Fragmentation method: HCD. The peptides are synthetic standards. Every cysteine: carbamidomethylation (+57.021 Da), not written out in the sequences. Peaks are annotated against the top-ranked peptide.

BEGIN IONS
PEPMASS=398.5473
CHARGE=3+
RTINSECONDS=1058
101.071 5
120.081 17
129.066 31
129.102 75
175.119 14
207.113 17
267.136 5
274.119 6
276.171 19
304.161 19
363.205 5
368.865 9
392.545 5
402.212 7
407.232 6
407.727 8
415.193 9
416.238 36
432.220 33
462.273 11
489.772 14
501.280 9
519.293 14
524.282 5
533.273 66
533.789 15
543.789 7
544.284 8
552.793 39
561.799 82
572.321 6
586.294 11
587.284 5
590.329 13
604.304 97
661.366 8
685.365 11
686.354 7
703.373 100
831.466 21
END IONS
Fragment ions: 101.071: a2, 120.081: imm(F), 129.066: b2, 175.119: y1, 267.136: y4^2, 276.171: int FK, 304.161: y2, 363.205: int SFK, 392.545: prec-H2O^3, 407.232: y7-H2O^2, 407.727: y7-NH3^2, 415.193: y3-NH3, 416.238: y7^2, 432.220: y3, 462.273: int SFKV, 489.772: y8^2, 524.282: y9-H2O^2, 533.273: y4, 552.793: y10-H2O^2, 561.799: y10^2, 572.321: b6-H2O, 586.294: y5-H2O, 587.284: y5-NH3, 590.329: b6, 604.304: y5, 661.366: b7, 685.365: y6-H2O, 703.373: y6, 831.466: y7
Shortlist:
- AGSFKVATQER (secure, 99%)
Modified residues: none; Formula: C51H84N16O17; Error: +0.0 ppm; Explained intensity: 80%; Cleavages seen: 10 of 10; Observed mass: 1192.620 Da; Stretches of unproven order: none